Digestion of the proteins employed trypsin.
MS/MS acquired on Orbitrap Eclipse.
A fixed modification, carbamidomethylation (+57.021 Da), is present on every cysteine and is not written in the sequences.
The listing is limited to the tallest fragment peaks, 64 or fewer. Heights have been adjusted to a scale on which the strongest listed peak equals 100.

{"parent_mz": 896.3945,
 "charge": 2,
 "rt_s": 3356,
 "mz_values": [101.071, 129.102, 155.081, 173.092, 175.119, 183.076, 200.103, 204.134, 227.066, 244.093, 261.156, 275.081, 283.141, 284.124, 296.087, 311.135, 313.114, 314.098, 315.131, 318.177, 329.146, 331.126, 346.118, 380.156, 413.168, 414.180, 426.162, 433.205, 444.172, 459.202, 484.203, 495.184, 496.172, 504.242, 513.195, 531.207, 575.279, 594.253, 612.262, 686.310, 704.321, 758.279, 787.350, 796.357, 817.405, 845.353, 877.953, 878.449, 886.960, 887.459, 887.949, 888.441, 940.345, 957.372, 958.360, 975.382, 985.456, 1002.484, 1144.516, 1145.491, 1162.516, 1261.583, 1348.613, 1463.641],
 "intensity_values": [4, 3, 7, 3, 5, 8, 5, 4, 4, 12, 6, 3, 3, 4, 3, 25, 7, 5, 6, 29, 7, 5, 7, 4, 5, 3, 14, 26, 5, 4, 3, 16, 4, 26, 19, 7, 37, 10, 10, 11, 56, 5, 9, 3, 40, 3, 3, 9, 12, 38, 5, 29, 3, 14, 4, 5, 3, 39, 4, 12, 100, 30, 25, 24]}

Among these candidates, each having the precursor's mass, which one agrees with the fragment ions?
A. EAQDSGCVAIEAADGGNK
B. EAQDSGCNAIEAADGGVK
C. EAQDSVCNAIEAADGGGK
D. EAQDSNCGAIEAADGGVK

Option: C; peptide: EAQDSVCNAIEAADGGGK. The b and y ion matches total 9 for A, 7 for B, 19 for C and 7 for D.

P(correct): 0.99
Fragment annotation: 1162.516 is y12 | 704.321 is y8 | 817.405 is y9 | 1002.484 is y11 | 575.279 is y7 | 1261.583 is y13 | 318.177 is y4 | 888.441 is y10 | 504.242 is y6 | 433.205 is y5 | 311.135 is b3-H2O | 1348.613 is y14 | 1463.641 is y15 | 513.195 is b5-H2O | 426.162 is b4-H2O | 957.372 is b9-H2O | 1145.491 is y12-NH3 | 244.093 is internal-QD | 686.310 is y8-H2O | 612.262 is b6-H2O | 787.350 is y16-H2O 2+ | 183.076 is b2-H2O | 346.118 is internal-CNA | 313.114 is internal-QDS-H2O | 531.207 is b5 | 329.146 is b3 | 315.131 is internal-AQD | 261.156 is y3 | 975.382 is b9 | 444.172 is b4 | 200.103 is internal-AQ | 331.126 is internal-QDS | 958.360 is b9-NH3 | 204.134 is y2 | 101.071 is Q immonium | 459.202 is internal-CNAI | 173.092 is a2 | 985.456 is y11-NH3 | 796.357 is y16 2+ | 129.102 is y1-H2O | 275.081 is internal-CN